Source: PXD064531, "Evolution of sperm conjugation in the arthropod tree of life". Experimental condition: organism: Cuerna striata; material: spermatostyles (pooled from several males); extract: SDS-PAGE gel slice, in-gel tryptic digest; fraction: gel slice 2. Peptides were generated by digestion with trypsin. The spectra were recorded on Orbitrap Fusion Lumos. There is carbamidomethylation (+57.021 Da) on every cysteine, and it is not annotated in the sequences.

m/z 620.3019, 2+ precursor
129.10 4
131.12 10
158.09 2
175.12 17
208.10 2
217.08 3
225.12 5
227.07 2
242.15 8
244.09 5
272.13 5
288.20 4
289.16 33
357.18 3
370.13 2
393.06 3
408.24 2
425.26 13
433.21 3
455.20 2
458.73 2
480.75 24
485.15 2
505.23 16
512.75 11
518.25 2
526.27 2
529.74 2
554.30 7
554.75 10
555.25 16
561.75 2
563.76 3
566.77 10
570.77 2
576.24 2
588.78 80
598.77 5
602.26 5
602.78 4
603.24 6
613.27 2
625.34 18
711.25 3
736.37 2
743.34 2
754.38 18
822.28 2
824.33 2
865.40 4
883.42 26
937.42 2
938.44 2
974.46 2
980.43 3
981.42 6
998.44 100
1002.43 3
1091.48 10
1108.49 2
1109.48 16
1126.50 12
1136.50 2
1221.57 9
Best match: IQDEEAEHIR
Confidence in the match: very strong
Modified residues: none
Elemental formula: C51H82N16O20
Share of listed intensity explained: 52%
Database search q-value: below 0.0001
Precursor neutral mass: 1238.589 Da
Order not fixed by the main ion series: none
Ion assignments: {"y8": 998.44, "y7": 883.42, "y6": 754.38, "y5": 625.34, "y1": 175.12, "y9-NH3++": 555.25, "y9-NH3": 1109.48, "y3": 425.26, "y9": 1126.50, "y9-H2O++": 554.75, "b2": 242.15, "y4": 554.30, "y8-NH3": 981.42, "b2-NH3": 225.12, "int(QD)": 244.09, "y2": 288.20, "y7-H2O": 865.40, "y8-H2O": 980.43, "y9++": 563.76, "y7-H2O++": 433.21, "b3": 357.18, "y9-H2O": 1108.49, "y6-H2O": 736.37, "y3-NH3": 408.24, "y1-NH3": 158.09}